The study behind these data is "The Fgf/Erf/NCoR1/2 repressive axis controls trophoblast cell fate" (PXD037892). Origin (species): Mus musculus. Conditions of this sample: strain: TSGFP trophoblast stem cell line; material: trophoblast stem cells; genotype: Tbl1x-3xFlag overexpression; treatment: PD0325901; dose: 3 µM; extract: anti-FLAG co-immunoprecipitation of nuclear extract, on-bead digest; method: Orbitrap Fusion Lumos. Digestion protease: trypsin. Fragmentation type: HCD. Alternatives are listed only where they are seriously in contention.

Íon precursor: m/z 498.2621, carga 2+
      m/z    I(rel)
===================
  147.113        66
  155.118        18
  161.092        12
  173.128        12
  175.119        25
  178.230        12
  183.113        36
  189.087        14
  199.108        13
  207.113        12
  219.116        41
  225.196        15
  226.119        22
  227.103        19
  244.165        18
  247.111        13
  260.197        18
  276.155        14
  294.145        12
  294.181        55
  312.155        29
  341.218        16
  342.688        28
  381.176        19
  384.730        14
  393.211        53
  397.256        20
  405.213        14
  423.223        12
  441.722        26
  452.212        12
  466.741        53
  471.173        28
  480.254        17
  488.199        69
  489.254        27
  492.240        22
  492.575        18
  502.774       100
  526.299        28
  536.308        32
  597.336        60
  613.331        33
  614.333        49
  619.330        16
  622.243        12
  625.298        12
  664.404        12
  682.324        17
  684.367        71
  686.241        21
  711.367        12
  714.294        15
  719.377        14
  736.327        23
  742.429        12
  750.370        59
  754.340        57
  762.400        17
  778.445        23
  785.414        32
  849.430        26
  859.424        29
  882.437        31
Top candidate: (-17.03)-QVTSAEHLK (prob. 99%)
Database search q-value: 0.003
Protein's organism: Mus musculus
Neutral mass: 994.510 Da
Order taken from the database: Q1-V2
Matched peaks:
- y6, 684.367
- y1, 147.113
- y5, 597.336
- y7++, 393.211
- a2, 183.113
- y7, 785.414
- b3, 312.155
- y6++, 342.688
- y4, 526.299
- p-H2O++, 489.254
- b7, 736.327
- y3, 397.256
- b4-H2O, 381.176
- y2, 260.197
- b5-H2O, 452.212
- b3-H2O, 294.145
Apparently also in the isolation window: KDEDPENKIEFK (3+, m/z 497.92): y2 294.181, y3 423.223, b4 488.199, y4 536.308, y5 664.404, b6 714.294, y6 778.445